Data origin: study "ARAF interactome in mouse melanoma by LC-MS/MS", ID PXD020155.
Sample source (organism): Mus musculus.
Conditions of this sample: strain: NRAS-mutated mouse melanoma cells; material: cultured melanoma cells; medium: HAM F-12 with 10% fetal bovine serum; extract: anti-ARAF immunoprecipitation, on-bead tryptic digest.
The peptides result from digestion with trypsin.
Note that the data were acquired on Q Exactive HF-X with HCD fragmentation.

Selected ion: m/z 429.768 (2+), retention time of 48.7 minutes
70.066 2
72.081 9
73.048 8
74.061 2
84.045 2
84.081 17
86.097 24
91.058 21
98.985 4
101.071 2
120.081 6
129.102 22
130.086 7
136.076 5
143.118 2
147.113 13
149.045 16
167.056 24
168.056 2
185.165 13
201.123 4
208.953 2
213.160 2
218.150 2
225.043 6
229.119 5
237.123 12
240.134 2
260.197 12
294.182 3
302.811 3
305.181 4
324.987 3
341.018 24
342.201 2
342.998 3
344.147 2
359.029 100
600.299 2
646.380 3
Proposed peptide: VIDIISAK [moderate, 65%]; alternatively VIEKEIK [very weak, 30%]
Ion assignments (first sequence):
72.081: Imm-V
84.081: Imm-K-17
86.097: Imm-L/I
129.102: y1-18
130.086: y1-17
147.113: y1
185.165: a2
201.123: y2-17
213.160: b2
218.150: y2
305.181: y3
342.201: internal-IDI
646.380: y6